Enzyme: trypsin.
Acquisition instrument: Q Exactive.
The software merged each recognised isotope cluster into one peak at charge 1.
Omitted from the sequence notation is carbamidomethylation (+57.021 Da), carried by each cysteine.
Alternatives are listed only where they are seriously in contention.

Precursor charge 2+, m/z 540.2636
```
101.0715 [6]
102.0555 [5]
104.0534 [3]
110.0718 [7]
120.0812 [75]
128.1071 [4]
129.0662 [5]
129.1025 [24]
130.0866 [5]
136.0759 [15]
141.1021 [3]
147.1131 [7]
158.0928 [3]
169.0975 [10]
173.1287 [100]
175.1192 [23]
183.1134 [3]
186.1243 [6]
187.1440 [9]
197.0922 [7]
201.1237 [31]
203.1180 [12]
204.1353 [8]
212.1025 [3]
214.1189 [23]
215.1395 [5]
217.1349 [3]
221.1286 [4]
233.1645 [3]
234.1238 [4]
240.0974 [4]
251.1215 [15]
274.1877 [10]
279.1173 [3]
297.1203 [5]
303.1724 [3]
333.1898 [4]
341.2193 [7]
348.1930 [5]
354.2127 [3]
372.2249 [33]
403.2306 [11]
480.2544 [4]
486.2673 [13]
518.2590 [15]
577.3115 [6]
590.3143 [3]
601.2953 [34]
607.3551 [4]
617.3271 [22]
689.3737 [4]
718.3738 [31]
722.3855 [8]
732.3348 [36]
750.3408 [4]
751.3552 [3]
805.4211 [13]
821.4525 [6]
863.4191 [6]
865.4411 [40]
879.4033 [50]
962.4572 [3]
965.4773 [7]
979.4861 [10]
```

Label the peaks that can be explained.
  147.1131 y1
  204.1353 y2
  372.2249 y4
  486.2673 y5
  601.2953 y6
  732.3348 y7
  879.4033 y8
  201.1237 b2
  348.1930 b3
  129.1025 y1-H2O
  130.0866 y1-NH3
  186.1243 y2-H2O
  354.2127 y4-H2O
  183.1134 b2-H2O
  173.1287 a2
  101.0715 int(AG-CO)
  129.0662 int(AG)
  141.1021 int(PA-CO)
  169.0975 int(PA)
  212.1025 int(NP)
  251.1215 int(FM-CO)
  279.1173 int(FM)
  104.0534 imm(M)
  120.0812 imm(F)

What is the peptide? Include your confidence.
SLFMDNPAGK (prob. 99%)

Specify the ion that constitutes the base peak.
The peak at m/z 173.1287 belongs to a2, i.e. the first 2 residues (SL), charge 1+, minus CO.